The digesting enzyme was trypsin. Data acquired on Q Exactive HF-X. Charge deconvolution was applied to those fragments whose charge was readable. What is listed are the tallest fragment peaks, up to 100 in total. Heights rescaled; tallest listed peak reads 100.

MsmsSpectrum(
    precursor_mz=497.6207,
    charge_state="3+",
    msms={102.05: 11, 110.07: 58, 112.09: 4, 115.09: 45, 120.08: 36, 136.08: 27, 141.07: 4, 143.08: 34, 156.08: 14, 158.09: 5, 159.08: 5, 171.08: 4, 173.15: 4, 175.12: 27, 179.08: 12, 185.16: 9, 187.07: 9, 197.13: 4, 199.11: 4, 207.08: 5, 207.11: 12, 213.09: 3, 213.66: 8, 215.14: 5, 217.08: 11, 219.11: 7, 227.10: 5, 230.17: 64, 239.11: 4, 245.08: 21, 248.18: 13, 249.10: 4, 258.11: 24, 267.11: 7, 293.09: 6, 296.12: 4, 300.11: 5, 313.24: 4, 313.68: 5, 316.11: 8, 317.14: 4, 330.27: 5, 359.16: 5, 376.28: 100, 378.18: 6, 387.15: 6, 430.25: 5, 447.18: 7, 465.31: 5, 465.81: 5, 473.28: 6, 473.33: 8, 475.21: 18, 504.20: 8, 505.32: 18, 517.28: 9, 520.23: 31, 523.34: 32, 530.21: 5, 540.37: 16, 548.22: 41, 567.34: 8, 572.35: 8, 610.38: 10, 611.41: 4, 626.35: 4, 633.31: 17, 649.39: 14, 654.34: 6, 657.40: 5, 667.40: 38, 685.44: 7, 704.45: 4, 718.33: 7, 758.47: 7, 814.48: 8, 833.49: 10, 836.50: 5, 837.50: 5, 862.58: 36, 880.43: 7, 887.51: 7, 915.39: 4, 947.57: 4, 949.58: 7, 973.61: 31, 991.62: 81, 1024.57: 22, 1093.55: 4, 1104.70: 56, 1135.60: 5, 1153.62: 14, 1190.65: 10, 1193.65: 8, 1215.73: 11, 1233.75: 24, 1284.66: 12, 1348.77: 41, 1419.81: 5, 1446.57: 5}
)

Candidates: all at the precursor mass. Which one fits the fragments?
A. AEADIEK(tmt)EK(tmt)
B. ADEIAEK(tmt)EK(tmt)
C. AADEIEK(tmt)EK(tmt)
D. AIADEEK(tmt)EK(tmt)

Chosen: C (AADEIEK(tmt)EK(tmt)). Totals of matched b and y ions: 8 for A, 7 for B, 11 for C and 5 for D.

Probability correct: 99%
Fragment matches: 376.28: y1; 991.62: y4; 230.17: tag ion; 1104.70: y5; 115.09: a2; 1348.77: y7; 862.58: y3; 143.08: b2; 973.61: y4-H2O; 258.11: b3; 1233.75: y6; 505.32: y2; 102.05: E immonium; 1215.73: y6-H2O; 316.11: ADE internal; 387.15: b4; 359.16: a4; 1419.81: y8